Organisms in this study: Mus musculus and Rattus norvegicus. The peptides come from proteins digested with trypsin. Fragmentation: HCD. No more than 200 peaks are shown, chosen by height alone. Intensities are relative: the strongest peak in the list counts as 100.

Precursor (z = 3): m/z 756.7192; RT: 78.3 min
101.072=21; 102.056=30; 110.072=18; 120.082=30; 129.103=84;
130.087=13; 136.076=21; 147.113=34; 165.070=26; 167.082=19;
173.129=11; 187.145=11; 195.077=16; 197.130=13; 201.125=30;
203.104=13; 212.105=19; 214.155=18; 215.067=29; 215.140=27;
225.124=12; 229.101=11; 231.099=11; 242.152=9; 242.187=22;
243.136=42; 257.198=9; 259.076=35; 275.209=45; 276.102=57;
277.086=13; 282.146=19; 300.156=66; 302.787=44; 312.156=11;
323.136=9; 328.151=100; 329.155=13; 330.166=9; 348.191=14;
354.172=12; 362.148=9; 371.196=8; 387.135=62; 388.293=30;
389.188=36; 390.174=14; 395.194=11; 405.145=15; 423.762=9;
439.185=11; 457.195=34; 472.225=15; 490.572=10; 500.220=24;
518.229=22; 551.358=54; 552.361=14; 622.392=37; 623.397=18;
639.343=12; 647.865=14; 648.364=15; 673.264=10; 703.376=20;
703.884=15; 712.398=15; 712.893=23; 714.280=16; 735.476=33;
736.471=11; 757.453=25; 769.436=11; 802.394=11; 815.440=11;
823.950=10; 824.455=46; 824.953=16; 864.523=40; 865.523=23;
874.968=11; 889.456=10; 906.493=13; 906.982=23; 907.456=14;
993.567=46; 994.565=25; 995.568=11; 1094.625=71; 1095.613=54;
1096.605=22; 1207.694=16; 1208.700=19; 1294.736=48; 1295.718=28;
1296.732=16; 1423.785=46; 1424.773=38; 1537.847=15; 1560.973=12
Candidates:
- (+27.99)-ADLEM(+15.99)QIESLTEELAYLKK (80%)
Neutral mass: 2267.136 Da
Peak assignments: 328.15 is b3 | 129.10 is y1-H2O | 1094.63 is y9 | 300.16 is a3 | 387.14 is internal EM(+15.99)Q-H2O | 276.10 is internal M(+15.99)Q | 551.36 is y4 | 1294.74 is y11 | 824.46 is y14-NH3++ | 1423.79 is y12 | 993.57 is y8 | 275.21 is y2 | 243.14 is internal LE | 864.52 is y7 | 622.39 is y5 | 389.19 is internal M(+15.99)QI | 259.08 is internal EM(+15.99)-H2O | 457.20 is b4 | 147.11 is y1 | 735.48 is y6 | 388.29 is y3 | 102.06 is immonium E | 201.13 is internal SL | 215.07 is b2 | 215.14 is internal LT | 994.57 is y8 M+1 | 865.52 is y7 M+1 | 518.23 is internal LEM(+15.99)Q | 242.19 is internal LK | 136.08 is immonium Y | 101.07 is immonium Q | 703.38 is y12-H2O++ | 1208.70 is y10 M+1 | 214.16 is internal QI-CO | 623.40 is y5 M+1 | 714.28 is b6-H2O | 1207.69 is y10 | 824.95 is y14-NH3++ M+1 | 405.15 is internal EM(+15.99)Q | 703.88 is y12-H2O++ M+1 | 712.40 is y12++ | 648.36 is y11++ M+1 | 647.87 is y11++ | 390.17 is internal LEM(+15.99) | 348.19 is internal LAY | 552.36 is y4 M+1 | 197.13 is internal LT-H2O | 203.10 is internal TE-CO | 130.09 is y1-NH3 | 329.16 is b3 M+1 | 906.49 is y15++ | 277.09 is internal EM(+15.99) | 639.34 is y11-NH3++ | 225.12 is internal LE-H2O | 439.19 is b4-H2O | 231.10 is internal TE | 187.15 is internal LT-CO | 995.57 is y8 M+2 | 312.16 is internal IES-H2O | 173.13 is internal SL-CO | 823.95 is y14-H2O++ | 330.17 is internal IES | 242.15 is internal QI | 423.76 is y7-H2O++ | 257.20 is y2-H2O | 371.20 is internal QIE